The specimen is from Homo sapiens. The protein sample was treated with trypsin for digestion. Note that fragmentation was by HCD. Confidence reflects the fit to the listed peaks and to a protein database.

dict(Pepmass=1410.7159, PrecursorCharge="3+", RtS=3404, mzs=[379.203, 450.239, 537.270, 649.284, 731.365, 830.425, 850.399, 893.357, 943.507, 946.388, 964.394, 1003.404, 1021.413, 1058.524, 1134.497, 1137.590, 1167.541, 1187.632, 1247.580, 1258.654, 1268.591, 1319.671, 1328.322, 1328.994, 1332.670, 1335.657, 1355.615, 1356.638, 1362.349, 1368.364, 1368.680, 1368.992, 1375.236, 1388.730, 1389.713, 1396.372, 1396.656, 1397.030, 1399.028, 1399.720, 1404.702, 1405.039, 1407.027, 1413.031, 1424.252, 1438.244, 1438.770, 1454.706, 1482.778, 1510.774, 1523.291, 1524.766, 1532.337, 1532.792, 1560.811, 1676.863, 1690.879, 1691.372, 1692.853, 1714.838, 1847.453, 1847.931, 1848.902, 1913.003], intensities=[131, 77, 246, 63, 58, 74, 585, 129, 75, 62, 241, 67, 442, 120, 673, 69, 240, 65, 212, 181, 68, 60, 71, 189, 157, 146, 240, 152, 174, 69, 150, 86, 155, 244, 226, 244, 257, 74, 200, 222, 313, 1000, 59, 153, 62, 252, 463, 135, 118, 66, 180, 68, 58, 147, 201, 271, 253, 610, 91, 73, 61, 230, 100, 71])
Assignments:
ion	m/z
y3	379.203
y4	450.239
y5	537.270
y6-NH3	649.284
b6	731.365
b7	830.425
y8	850.399
b8	943.507
b20^2	1137.590
y11	1167.541
b10	1187.632
b22^2	1258.654
y12	1268.591
y25^2	1335.657
y13	1355.615
b24^2	1388.730
y26^2	1399.720
precursor-H2O^3	1404.702
precursor-NH3^3	1405.039
b25^2	1438.244
y14	1454.706
b27-H2O^2	1523.291
b13	1560.811
b30^2	1690.879
b30^2 M+1	1691.372
y16	1714.838
b33^2	1847.453
Possible sequences: {"RGQNFQVLMIMNKGLGSNERLEFIVSTGPYPSESAMTK": 0.90}
Mods: none
Precursor error: +4.4 ppm
Order not shown by the fragments: R1-Q6, M9-I10, M11-N12, G14-R20, L21-E22, F23-I24, G28-Y30, P31-E33, M36-K38